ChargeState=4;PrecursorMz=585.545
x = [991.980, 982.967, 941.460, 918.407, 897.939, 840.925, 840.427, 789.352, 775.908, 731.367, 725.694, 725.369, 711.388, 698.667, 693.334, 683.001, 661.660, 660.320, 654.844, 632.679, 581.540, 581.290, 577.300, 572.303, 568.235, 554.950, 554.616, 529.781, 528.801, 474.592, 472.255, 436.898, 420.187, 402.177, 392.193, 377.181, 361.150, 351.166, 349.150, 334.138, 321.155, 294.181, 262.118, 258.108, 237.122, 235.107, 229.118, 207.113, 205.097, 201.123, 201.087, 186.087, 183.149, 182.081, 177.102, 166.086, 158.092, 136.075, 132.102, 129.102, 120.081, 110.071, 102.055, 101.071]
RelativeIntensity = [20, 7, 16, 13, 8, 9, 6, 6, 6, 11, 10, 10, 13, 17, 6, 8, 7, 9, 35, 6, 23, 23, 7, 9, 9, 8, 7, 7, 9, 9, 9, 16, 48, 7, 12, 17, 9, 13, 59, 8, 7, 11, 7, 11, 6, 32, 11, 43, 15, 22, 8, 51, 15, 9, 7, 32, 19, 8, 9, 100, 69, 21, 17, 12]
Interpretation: KVETSDEEIHDLHQRIDKF
Reliability: very high, 99%
Close rivals: n/a
Mods: none; Formula: C101H159N29O35; Calculated monoisotopic mass: 2338.1553 Da; Share of listed intensity explained: 38%; Cleavages seen: 11 of 18; Protein: Epoxide hydrolase 1 (EPHX1, P07099); Protein positions: 52-70; Measured neutral mass: 2338.151 Da; Residues the ladder does not order: K1-E3, H10-D11, H13-D17
Matched peaks: 101.071 [immonium Q], 102.055 [immonium E], 110.071 [immonium H], 120.081 [immonium F], 166.086 [y1], 294.181 [y2], 436.898 [y10^3], 472.255 [y7^2], 474.592 [y11^3], 528.801 [y8^2], 581.290 [precursor-17^4], 581.540 [precursor-17^4 13C], 654.844 [y10^2], 660.320 [b6], 661.660 [y16^3], 711.388 [y11^2], 725.369 [b18^3], 775.908 [y12^2], 840.427 [y13^2], 840.925 [y13^2 13C], 897.939 [y14^2], 918.407 [b8], 941.460 [y15^2], 982.967 [y16-18^2], 991.980 [y16^2]

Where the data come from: The sample was prepared from Homo sapiens. Sample conditions: material: prefrontal cortex, sarkosyl-insoluble filament extract; clinical group: FTLD-TDP type C; extract: sarkosyl-insoluble, chymotrypsin digest; fraction: 2. Digestion enzyme: chymotrypsin. The instrument in this experiment was Q Exactive Plus; ions were fragmented by HCD.